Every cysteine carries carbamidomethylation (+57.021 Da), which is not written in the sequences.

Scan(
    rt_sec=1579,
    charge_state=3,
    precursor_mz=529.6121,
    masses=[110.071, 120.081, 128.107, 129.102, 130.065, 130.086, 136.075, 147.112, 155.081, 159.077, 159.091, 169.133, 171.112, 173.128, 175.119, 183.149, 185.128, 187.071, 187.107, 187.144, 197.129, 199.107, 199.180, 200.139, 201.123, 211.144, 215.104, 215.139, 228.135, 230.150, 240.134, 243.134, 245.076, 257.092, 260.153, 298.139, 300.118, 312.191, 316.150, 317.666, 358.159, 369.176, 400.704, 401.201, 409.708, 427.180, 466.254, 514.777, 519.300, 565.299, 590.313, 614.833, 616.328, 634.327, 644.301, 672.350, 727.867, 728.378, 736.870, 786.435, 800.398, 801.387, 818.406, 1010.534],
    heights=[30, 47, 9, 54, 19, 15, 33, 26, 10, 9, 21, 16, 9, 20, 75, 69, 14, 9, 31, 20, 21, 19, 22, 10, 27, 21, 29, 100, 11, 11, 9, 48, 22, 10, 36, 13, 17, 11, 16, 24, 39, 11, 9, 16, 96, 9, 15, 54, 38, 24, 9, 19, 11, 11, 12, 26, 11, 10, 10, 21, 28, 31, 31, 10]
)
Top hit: IEDVTPIPSDSTRR as its M+1 isotope, probability 0.90
Modifications: none | Calculated monoisotopic mass: 1584.8107 Da | Backbone bonds with an ion: 10 of 13 | Precursor neutral mass: 1585.814 Da (M+1 peak)
Annotation:
- 171.112: int. TP-CO
- 173.128: int. VT-CO
- 175.119: y1
- 183.149: int. PI-CO
- 187.107: int. DV-CO
- 199.107: int. TP
- 201.123: int. VT
- 211.144: int. PI
- 215.104: int. DV
- 215.139: a2
- 243.134: b2
- 245.076: int. ED
- 260.153: y4++
- 298.139: int. DVT-H2O
- 300.118: int. PSD
- 312.191: int. TPI
- 316.150: int. DVT
- 317.666: y5++
- 358.159: b3
- 400.704: y7-H2O++
- 401.201: y7-NH3++
- 409.708: y7++
- 466.254: y8++
- 514.777: y9++
- 519.300: y4
- 565.299: y10++
- 614.833: y11++
- 634.327: y5
- 644.301: int. PSDSTR
- 672.350: y12++
- 727.867: y13-H2O++
- 736.870: y13++
- 800.398: y7-H2O
- 801.387: y7-NH3
- 818.406: y7
- 1010.534: y9-H2O

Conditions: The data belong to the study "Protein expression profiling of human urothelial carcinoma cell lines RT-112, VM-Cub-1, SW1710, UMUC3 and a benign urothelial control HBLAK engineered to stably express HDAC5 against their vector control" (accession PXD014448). The sample comes from Homo sapiens. Sample conditions: strain: VM-CUB-1; material: cultured cells; genotype: empty vector control; health: urothelial carcinoma; medium: DMEM GlutaMAX with 10% fetal calf serum. Proteins were proteolysed with trypsin. MS2 spectra: HCD, acquired on Q Exactive.